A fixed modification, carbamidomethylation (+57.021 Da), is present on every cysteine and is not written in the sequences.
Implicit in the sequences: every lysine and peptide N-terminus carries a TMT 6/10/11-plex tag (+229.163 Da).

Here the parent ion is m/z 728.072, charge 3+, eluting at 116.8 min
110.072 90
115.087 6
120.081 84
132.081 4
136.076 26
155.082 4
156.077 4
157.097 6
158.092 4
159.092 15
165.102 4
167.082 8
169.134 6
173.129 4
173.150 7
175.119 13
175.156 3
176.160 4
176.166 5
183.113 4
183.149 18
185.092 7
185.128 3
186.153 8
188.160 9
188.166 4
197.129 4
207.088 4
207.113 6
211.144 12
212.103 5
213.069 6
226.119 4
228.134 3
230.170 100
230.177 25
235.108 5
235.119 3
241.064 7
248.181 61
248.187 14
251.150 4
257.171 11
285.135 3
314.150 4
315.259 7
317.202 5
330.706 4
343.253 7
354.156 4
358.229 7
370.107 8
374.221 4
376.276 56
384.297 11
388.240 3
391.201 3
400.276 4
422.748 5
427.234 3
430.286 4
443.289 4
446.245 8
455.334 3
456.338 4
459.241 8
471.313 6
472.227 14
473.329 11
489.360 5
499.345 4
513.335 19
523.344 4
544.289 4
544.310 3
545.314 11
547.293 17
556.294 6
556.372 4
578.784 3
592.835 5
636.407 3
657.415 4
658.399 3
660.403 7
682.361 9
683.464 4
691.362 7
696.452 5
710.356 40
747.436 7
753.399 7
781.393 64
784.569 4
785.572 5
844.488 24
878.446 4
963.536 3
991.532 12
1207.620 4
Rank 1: SETYAPLFSLPSFHK (prob. 99%)
Molecular formula: C98[13C]8H158N20[15N]2O27 | Share of listed intensity explained: 60% | From protein: Serine/threonine-protein kinase SMG1 (SMG1, Q96Q15) | Protein's organism: Homo sapiens | Measured neutral mass: 2181.194 Da
Ions assigned:
- 110.072: imm(H)
- 120.081: imm(F)
- 136.076: imm(Y)
- 157.097: int PS-28
- 167.082: int PS-18
- 183.149: int PL-28
- 185.092: int PS
- 207.113: int YA-28
- 211.144: int PL
- 230.170: cleaved tag
- 235.108: int YA
- 257.171: y2^2
- 285.135: int FH
- 317.202: b1
- 330.706: y3^2
- 374.221: y4^2
- 376.276: y1
- 422.748: y5^2
- 446.245: b2
- 513.335: y2
- 547.293: b3
- 660.403: y3
- 682.361: a4
- 710.356: b4
- 747.436: y4
- 753.399: a5
- 781.393: b5
- 844.488: y5
- 878.446: b6
- 963.536: a7
- 991.532: b7
- 1207.620: b9-18

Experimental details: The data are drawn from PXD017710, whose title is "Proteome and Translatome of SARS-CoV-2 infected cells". organism=Homo sapiens. Conditions of this sample: run type: fraction series; material: cells; fraction: 8. enzyme=trypsin. Tandem mass spectra were obtained on Q Exactive HF by means of HCD fragmentation.